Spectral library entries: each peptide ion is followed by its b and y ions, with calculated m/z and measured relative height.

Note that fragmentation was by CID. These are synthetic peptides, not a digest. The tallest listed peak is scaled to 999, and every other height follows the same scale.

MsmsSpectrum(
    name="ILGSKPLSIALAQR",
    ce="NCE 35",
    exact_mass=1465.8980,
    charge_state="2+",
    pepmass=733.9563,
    mass=np.array([227.175, 284.197, 303.178, 355.234, 371.229, 374.215, 398.750, 436.272, 455.292, 484.798, 487.299, 499.324, 547.353, 548.846, 558.336, 592.362, 596.377, 620.872, 646.900, 671.420, 677.414, 709.461, 758.452, 796.493, 871.536, 909.577, 968.589, 980.614, 1093.698, 1096.684, 1164.735, 1183.716, 1240.737, 1292.794, 1353.821]),
    y=np.array([14, 7, 10, 7, 46, 26, 3, 19, 16, 19, 27, 41, 30, 56, 51, 22, 17, 154, 35, 57, 92, 40, 81, 13, 47, 26, 999, 25, 42, 42, 21, 13, 37, 8, 2]),
    annotation=["b2", "b3", "y2", "b7++", "b4", "y3", "b8++", "y8++", "b9++", "y9++", "y4", "b5", "b11++", "y10++", "y5", "y11++", "b6", "y12++", "b13++", "y6", "y13++", "b7", "y7", "b8", "y8", "b9", "y9", "b10", "b11", "y10", "b12", "y11", "y12", "b13", "y13"]
)

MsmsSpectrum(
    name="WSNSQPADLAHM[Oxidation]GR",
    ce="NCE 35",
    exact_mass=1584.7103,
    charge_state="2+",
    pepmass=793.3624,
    mass=np.array([232.140, 274.119, 379.176, 388.162, 408.195, 475.194, 492.240, 516.235, 556.269, 587.272, 599.785, 603.252, 604.278, 656.807, 677.796, 700.305, 700.323, 700.356, 706.307, 771.342, 815.383, 886.369, 886.420, 983.473, 999.453, 1070.490, 1111.531, 1198.563, 1207.549, 1312.606, 1354.584, 1399.638, 1411.606]),
    y=np.array([8, 11, 34, 18, 3, 30, 48, 88, 10, 97, 25, 165, 29, 97, 1, 256, 256, 256, 7, 37, 56, 104, 104, 999, 14, 22, 47, 35, 46, 11, 20, 3, 25]),
    annotation=["y2", "b2", "y3", "b3", "y7++", "b4", "y9++", "y4", "y10++", "y5", "y11++", "b5", "b11++", "y12++", "b12++", "b6", "y13++", "y6", "b13++", "b7", "y7", "b8", "y8", "y9", "b9", "b10", "y10", "y11", "b11", "y12", "b12", "y13", "b13"]
)

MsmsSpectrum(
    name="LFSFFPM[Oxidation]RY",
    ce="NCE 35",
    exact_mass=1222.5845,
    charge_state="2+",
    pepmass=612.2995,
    mass=np.array([182.081, 261.160, 291.639, 338.182, 348.192, 365.173, 438.707, 482.223, 485.218, 495.260, 521.763, 555.758, 582.270, 642.329, 729.339, 739.381, 876.407, 886.417, 963.439, 1042.518, 1110.508]),
    y=np.array([2, 182, 6, 38, 103, 52, 6, 80, 19, 68, 93, 56, 999, 156, 461, 9, 165, 21, 608, 7, 15]),
    annotation=["y1", "b2", "y4++", "y2", "b3", "y5++", "y6++", "y7++", "y3", "b4", "b8++", "y8++", "y4", "b5", "y5", "b6", "y6", "b7", "y7", "b8", "y8"]
)

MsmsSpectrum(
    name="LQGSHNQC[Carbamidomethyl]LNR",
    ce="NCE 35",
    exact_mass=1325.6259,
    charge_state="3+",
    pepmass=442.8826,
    mass=np.array([145.085, 175.119, 201.627, 242.150, 262.135, 281.642, 289.162, 299.171, 319.156, 345.671, 383.186, 386.203, 402.246, 402.693, 463.201, 471.222, 514.738, 519.743, 523.262, 543.249, 562.277, 576.764, 607.278, 637.305, 690.335, 765.364, 804.378, 925.394, 941.437, 1028.469]),
    y=np.array([1, 4, 1, 151, 2, 10, 16, 6, 11, 5, 17, 2, 53, 53, 7, 37, 27, 5, 9, 999, 36, 2, 150, 3, 10, 2, 11, 1, 1, 1]),
    annotation=["y2++", "y1", "y3++", "b2", "b5++", "y4++", "y2", "b3", "b6++", "y5++", "b7++", "b4", "y3", "y6++", "b8++", "y7++", "y8++", "b9++", "b5", "y9++", "y4", "b10++", "y10++", "b6", "y5", "b7", "y6", "b8", "y7", "y8"]
)

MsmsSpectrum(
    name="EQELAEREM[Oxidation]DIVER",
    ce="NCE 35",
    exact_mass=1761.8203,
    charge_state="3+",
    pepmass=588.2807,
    mass=np.array([175.119, 202.119, 258.108, 258.661, 304.162, 316.174, 387.151, 389.692, 403.230, 454.213, 493.233, 500.235, 516.314, 532.264, 566.751, 571.272, 596.785, 624.264, 631.341, 632.304, 688.846, 700.315, 730.340, 753.367, 778.376, 794.862, 907.419, 985.458]),
    y=np.array([5, 1, 19, 19, 18, 2, 5, 16, 109, 73, 3, 13, 49, 221, 11, 14, 284, 10, 57, 999, 246, 3, 3, 277, 27, 3, 28, 1]),
    annotation=["y1", "y3++", "b2", "y4++", "y2", "y5++", "b3", "y6++", "y3", "y7++", "b8++", "b4", "y4", "y8++", "b9++", "b5", "y9++", "b10++", "y5", "y10++", "y11++", "b6", "b12++", "y12++", "y6", "b13++", "y7", "b8"]
)

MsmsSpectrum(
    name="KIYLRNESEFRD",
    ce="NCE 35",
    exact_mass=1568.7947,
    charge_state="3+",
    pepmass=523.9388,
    mass=np.array([219.111, 242.186, 283.632, 290.146, 327.148, 337.721, 391.669, 394.742, 405.250, 437.214, 448.691, 459.264, 502.780, 518.334, 526.741, 566.257, 567.301, 583.283, 640.835, 653.289, 664.815, 674.435, 721.357, 782.332, 788.478, 896.374, 917.520, 1004.552, 1052.476, 1133.595, 1280.663]),
    y=np.array([1, 14, 1, 3, 1, 4, 2, 9, 4, 121, 7, 22, 10, 52, 5, 18, 41, 122, 6, 50, 999, 2, 931, 5, 4, 11, 2, 1, 1, 1, 1]),
    annotation=["y3++", "b2", "y4++", "y2", "y5++", "b5++", "y6++", "b6++", "b3", "y3", "y7++", "b7++", "b8++", "b4", "y8++", "y4", "b9++", "y9++", "b10++", "y5", "y10++", "b5", "y11++", "y6", "b6", "y7", "b7", "b8", "y8", "b9", "b10"]
)

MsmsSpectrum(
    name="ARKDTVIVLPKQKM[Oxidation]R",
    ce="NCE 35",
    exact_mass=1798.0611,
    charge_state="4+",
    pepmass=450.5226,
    mass=np.array([175.119, 178.624, 191.443, 193.441, 224.466, 225.628, 228.146, 236.137, 236.139, 262.161, 268.490, 286.661, 289.658, 295.184, 306.185, 322.154, 336.195, 339.208, 353.705, 356.240, 365.229, 376.902, 392.737, 402.231, 407.927, 409.925, 442.272, 443.608, 450.249, 450.614, 458.773, 471.267, 493.312, 498.814, 508.308, 524.648, 542.324, 547.340, 564.850, 572.315, 576.682, 578.308, 611.388, 614.384, 664.908, 671.383, 675.417, 706.403, 722.421, 739.464, 784.468, 786.469, 803.456, 812.982, 883.536, 916.540, 996.620, 1015.608]),
    y=np.array([34, 2, 3, 2, 1, 9, 11, 11, 11, 3, 7, 9, 10, 5, 8, 74, 999, 10, 19, 26, 8, 57, 77, 154, 18, 21, 145, 6, 2, 2, 62, 38, 7, 37, 177, 13, 12, 27, 206, 25, 15, 28, 21, 31, 8, 201, 8, 2, 1, 6, 10, 7, 21, 1, 4, 1, 6, 1]),
    annotation=["y1", "b3++", "b5+++", "y4+++", "b6+++", "y3++", "b2", "b4++", "y5+++", "b7+++", "y6+++", "b5++", "y4++", "b8+++", "y7+++", "y2", "b6++", "y8+++", "y5++", "b3", "b10+++", "y9+++", "b7++", "y6++", "b11+++", "y10+++", "b8++", "y11+++", "y3", "b12+++", "y7++", "b4", "b13+++", "b9++", "y8++", "y13+++", "b14+++", "b10++", "y9++", "b5", "y14+++", "y4", "b11++", "y10++", "y11++", "b6", "b12++", "y5", "y12++", "b13++", "b7", "y13++", "y6", "b14++", "b8", "y7", "b9", "y8"]
)

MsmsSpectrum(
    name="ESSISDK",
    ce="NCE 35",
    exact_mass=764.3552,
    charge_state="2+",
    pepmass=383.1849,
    mass=np.array([147.113, 217.082, 262.140, 275.148, 304.114, 349.172, 417.198, 462.256, 504.230, 549.288, 619.257, 636.320]),
    y=np.array([31, 13, 101, 34, 8, 999, 8, 43, 49, 44, 4, 20]),
    annotation=["y1", "b2", "y2", "y5++", "b3", "y3", "b4", "y4", "b5", "y5", "b6", "y6"]
)

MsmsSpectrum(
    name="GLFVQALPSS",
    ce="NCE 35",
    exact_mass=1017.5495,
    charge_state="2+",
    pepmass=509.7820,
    mass=np.array([171.113, 193.082, 290.135, 318.181, 403.219, 417.250, 474.256, 545.308, 602.314, 616.345, 701.383, 729.429, 826.482, 848.451, 913.514, 961.535]),
    y=np.array([60, 9, 478, 267, 553, 350, 280, 292, 262, 663, 315, 999, 3, 284, 10, 1]),
    annotation=["b2", "y2", "y3", "b3", "y4", "b4", "y5", "b5", "y6", "b6", "y7", "b7", "b8", "y8", "b9", "y9"]
)

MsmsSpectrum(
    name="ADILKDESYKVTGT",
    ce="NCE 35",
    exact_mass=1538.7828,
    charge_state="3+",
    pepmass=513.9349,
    mass=np.array([177.087, 187.071, 253.153, 271.171, 278.135, 300.155, 334.684, 377.203, 378.200, 393.206, 413.239, 436.722, 442.722, 500.235, 505.298, 518.253, 541.334, 564.283, 582.301, 620.825, 631.835, 656.361, 668.361, 677.367, 682.359, 710.870, 734.880, 755.393, 785.404, 872.436, 999.463, 1035.499, 1163.594]),
    y=np.array([23, 159, 1, 1, 17, 140, 56, 8, 34, 60, 59, 52, 1, 13, 80, 1, 8, 179, 5, 629, 119, 111, 624, 999, 336, 405, 89, 28, 68, 59, 1, 23, 3]),
    annotation=["y2", "b2", "y5++", "b5++", "y3", "b3", "y6++", "y4", "y7++", "b7++", "b4", "b8++", "y8++", "y9++", "y5", "b9++", "b5", "y10++", "b10++", "y11++", "b11++", "b6", "y6", "y12++", "b12++", "b13++", "y13++", "y7", "b7", "b8", "y9", "b9", "b10"]
)

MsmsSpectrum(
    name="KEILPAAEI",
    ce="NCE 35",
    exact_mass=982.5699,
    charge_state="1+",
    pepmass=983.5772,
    mass=np.array([332.182, 371.229, 403.219, 484.313, 500.271, 581.366, 613.356, 652.403, 723.440, 726.440, 852.483, 855.482]),
    y=np.array([22, 69, 5, 292, 999, 19, 252, 139, 511, 19, 804, 35]),
    annotation=["y3", "b3", "y4", "b4", "y5", "b5", "y6", "b6", "b7", "y7", "b8", "y8"]
)